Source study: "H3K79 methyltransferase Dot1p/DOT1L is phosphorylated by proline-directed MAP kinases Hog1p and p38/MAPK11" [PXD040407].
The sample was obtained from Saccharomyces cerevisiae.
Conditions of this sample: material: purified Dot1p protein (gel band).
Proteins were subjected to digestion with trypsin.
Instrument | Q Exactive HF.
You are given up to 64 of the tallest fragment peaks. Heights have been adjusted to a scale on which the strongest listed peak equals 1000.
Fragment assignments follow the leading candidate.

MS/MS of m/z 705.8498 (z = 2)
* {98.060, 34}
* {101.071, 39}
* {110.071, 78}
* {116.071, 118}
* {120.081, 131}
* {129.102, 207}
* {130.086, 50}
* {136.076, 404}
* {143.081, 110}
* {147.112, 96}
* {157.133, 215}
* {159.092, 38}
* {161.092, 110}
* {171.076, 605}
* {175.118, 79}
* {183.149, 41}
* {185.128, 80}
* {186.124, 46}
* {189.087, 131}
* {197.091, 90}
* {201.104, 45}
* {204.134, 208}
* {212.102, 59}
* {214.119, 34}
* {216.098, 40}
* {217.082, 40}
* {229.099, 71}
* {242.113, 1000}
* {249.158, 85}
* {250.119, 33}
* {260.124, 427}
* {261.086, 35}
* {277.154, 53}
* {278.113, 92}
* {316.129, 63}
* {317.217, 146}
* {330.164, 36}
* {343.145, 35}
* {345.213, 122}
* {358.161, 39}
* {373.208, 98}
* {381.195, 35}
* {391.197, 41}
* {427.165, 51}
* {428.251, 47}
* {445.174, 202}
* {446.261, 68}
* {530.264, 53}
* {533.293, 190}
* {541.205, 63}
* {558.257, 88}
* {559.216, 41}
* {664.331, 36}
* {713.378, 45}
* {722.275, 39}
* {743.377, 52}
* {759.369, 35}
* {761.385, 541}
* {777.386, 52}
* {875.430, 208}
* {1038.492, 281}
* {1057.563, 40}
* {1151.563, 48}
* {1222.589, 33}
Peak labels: 147.11 is y1 +K; 204.13 is y2 +G; 317.22 is y3 +I; 446.26 is y4 +E; 533.29 is y5 +S; 664.33 is y6 +M; 761.39 is y7 +P; 381.20 is y7(2+); 875.43 is y8 +N; 1038.49 is y9 +Y; 1151.56 is y10 +I; 189.09 is b2 +ST; 260.12 is b3 +A; 373.21 is b4 +I; 129.10 is y1-H2O; 130.09 is y1-NH3; 186.12 is y2-H2O; 428.25 is y4-H2O; 743.38 is y7-H2O; 171.08 is b2-H2O; 242.11 is b3-H2O; 161.09 is a2; 345.21 is a4; 157.13 is int(AI-CO); 185.13 is int(AI); 201.10 is int(PM-CO); 212.10 is int(NP); 217.08 is int(SE); 229.10 is int(PM); 249.16 is int(IY-CO); 250.12 is int(YN-CO); 277.15 is int(IY); 278.11 is int(YN); 316.13 is int(PMS); 330.16 is int(SEI); 343.15 is int(NPM); 391.20 is int(IYN); 445.17 is int(PMSE); 558.26 is int(PMSEI); 136.08 is imm Y
Top candidate: STAIYNPMSEIGK
Confidence: 99%
Monoisotopic mass: 1409.6861 Da
Precursor error: -0.7 ppm
Neutral mass: 1409.685 Da
Stretches of unproven order: S1-T2